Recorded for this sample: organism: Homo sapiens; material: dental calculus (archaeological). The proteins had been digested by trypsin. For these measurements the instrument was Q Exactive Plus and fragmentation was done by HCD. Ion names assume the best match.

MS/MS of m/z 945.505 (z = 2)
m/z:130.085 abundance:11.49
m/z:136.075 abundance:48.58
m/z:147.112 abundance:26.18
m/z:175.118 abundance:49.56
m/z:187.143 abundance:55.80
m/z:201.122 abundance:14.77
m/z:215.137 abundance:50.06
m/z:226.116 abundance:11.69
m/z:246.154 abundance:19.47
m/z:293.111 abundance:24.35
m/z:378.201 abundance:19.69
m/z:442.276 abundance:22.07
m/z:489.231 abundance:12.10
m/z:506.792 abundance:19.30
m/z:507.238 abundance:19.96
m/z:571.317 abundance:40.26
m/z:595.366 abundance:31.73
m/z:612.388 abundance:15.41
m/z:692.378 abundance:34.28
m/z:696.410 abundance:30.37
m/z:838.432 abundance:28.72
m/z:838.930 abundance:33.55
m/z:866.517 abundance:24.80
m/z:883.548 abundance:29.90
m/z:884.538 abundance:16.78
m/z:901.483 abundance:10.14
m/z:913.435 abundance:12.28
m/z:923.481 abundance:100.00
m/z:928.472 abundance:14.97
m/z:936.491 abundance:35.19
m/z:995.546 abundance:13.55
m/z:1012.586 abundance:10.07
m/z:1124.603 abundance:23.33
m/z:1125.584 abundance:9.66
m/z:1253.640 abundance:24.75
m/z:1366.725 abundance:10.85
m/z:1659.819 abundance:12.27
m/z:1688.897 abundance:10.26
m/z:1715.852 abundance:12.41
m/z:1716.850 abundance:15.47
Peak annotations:
175.12 y1+
246.15 y2+
612.39 y5+
883.55 y8+
442.28 y8++
1012.59 y9+
506.79 y9++
571.32 y10++
692.38 y12++
838.43 y14++
215.14 b2+
378.20 b3+
507.24 b4+
1715.85 b15+
595.37 y5-NH3+
696.41 y6-NH3+
866.52 y8-NH3+
995.55 y9-NH3+
1124.60 y10-NH3+
1253.64 y11-NH3+
1366.73 y12-NH3+
489.23 b4-H2O+
187.14 a2+
936.49 parent-H2O++
293.11 int(YE)
136.08 immonium Y
838.93 y14++ isotope
1716.85 b15+ isotope
Leading candidate: TIYELEEEGITPIRAR (confidence 99%)
Chemical formula: C83H136N22O28 | Calculated mass: 1888.9894 Da | Backbone bonds with an ion: 9 of 15 | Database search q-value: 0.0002 | Precursor neutral mass: 1888.995 Da